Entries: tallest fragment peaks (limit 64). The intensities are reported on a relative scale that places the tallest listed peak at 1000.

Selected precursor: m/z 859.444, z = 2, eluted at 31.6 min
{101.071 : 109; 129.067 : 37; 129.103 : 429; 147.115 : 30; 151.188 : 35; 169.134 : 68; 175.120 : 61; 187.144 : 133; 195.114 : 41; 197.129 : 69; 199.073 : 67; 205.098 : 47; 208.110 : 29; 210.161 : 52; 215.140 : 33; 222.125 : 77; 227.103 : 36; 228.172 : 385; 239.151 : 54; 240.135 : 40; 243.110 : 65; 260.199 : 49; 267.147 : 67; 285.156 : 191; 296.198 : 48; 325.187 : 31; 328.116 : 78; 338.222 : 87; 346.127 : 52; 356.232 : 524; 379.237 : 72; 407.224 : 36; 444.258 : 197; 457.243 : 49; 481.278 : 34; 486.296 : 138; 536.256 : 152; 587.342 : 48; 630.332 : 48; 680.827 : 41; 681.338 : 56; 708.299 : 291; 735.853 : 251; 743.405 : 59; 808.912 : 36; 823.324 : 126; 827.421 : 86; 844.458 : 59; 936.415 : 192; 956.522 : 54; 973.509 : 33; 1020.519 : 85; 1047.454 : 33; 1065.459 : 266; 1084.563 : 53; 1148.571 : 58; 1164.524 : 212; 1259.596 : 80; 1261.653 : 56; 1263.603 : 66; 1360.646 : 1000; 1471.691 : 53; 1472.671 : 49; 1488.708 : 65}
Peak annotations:
m/z 147.115: y1 +K
m/z 260.199: y2 +L
m/z 486.296: y4 +PE
m/z 587.342: y5 +T
m/z 1020.519: y9
m/z 1148.571: y10 +Q
m/z 1261.653: y11 +L
m/z 808.912: y14^2+ +IQN
m/z 215.140: b2 +TI
m/z 457.243: b4 +QN
m/z 129.103: y1-18
m/z 197.129: b2-18
m/z 325.187: b3-18
m/z 187.144: a2
m/z 101.071: Imm-Q
Candidate sequences:
1. TIQNLQSM[Oxidation]AQTPELK - 0.90
PTMs: oxidation on M8
Elemental formula: C72H124N20O26S
Cleavages seen: 9 of 14
Source protein: Oligoribonuclease, mitochondrial (REX2, P54964)
Location: 34-48
Taxon: Saccharomyces cerevisiae
Observed mass: 1716.873 Da
Likely also present: DTELGDNETIADPTAR [z=2] - y1 175.120, b3 346.127, y4 444.258, y7 743.405, y8 844.458, y12 1259.596

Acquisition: In terms of species, the sample is from Saccharomyces cerevisiae. Experimental condition: material: mitochondria; genotype: wild type; method: Orbitrap Exploris 480, DDA positive mode. Digestion was done with trypsin. Fragmentation mode: HCD.